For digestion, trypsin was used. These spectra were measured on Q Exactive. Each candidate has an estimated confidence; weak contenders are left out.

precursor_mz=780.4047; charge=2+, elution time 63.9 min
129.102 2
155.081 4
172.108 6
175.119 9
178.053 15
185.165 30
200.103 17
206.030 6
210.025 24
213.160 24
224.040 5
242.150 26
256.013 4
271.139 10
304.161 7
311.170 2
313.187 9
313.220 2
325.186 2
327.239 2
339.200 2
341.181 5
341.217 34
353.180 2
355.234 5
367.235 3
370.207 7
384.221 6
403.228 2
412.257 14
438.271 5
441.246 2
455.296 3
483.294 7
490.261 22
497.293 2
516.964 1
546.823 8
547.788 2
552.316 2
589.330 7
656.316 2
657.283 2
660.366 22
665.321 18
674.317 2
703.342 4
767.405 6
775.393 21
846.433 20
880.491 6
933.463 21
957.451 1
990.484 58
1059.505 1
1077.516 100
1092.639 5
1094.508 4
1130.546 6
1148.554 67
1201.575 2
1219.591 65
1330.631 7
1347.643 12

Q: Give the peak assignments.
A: {"y1 +R": 175.119, "y2 +E": 304.161, "y3 +V": 403.228, "y4 +S": 490.261, "y5 +V": 589.330, "y6 +A": 660.366, "y7 +D": 775.393, "y8 +A": 846.433, "y9 +S": 933.463, "y10 +G": 990.484, "y11 +S": 1077.516, "y12 +A": 1148.554, "y13 +A": 1219.591, "y14 +Q": 1347.643, "b2 +VL": 213.160, "b3 +Q": 341.217, "b4 +A": 412.257, "b5 +A": 483.294, "y11-H2O": 1059.505, "y12-H2O": 1130.546, "y13-H2O": 1201.575, "y14-NH3": 1330.631, "y14-H2O^2": 665.321, "b6-H2O": 552.316, "b9-H2O": 767.405, "a2": 185.165, "a3": 313.220, "a5": 455.296, "QA-CO internal": 172.108, "QA internal": 200.103, "LQ internal": 242.150, "QAA internal": 271.139, "LQA internal": 313.187, "LQAA internal": 384.221}

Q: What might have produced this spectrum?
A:
#1 VLQAASGSADAVSVER, 0.99

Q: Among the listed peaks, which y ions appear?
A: y1, y2, y3, y4, y5, y6, y7, y8, y9, y10, y11, y12, y13 and y14.